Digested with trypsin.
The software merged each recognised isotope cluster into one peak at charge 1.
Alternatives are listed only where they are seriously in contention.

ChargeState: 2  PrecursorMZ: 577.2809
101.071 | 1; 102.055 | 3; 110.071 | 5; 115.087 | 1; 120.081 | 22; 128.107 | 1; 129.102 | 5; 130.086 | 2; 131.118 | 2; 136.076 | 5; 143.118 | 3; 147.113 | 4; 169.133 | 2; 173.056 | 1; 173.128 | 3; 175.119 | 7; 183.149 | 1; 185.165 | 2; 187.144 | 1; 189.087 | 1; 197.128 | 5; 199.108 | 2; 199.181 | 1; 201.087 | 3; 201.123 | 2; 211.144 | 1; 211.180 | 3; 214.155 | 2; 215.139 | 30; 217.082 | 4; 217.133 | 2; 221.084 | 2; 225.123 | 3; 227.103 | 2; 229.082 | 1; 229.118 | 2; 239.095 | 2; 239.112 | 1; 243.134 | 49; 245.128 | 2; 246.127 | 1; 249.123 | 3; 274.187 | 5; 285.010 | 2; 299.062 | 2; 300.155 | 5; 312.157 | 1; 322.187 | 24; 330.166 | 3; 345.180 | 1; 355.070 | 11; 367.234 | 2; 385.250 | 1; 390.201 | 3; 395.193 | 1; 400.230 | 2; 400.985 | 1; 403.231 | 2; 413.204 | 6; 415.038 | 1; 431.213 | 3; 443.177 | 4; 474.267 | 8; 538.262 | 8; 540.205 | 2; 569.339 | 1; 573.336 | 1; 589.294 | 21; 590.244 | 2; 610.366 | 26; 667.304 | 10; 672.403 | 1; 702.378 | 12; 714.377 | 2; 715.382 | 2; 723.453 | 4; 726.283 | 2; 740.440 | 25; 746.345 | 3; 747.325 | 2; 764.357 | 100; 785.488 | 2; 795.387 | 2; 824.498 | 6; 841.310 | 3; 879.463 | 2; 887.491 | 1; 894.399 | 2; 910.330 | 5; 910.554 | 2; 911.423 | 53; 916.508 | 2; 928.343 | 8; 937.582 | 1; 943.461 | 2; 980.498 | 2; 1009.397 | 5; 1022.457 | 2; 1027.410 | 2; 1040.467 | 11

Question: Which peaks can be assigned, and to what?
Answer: y1+ 175.119 | y2+ 322.187 | y4+ 538.262 | y5+ 667.304 | y6+ 764.357 | y7+ 911.423 | y8+ 1040.467 | b2+ 243.134 | b3+ 390.201 | y6-H2O+ 746.345 | y6-NH3+ 747.325 | y7-NH3+ 894.399 | y8-H2O+ 1022.457 | b2-H2O+ 225.123 | a2+ 215.139 | int. TD-CO 189.087 | int. PE-CO 199.108 | int. TD 217.082 | int. FP-CO 217.133 | int. PE 227.103 | int. FP 245.128 | int. PETD 443.177 | int. PETDF 590.244 | E immonium 102.055 | F immonium 120.081

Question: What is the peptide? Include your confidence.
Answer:
1. IEFPETDFR (99%)

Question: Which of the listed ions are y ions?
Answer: y1, y2, y4, y5, y6, y7 and y8.

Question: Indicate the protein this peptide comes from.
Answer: ATP-dependent helicase BRM (LOC104238854, A0A1U7XYM9, Nicotiana sylvestris), residues 2042 to 2050; number of other genes with the same peptide: 3.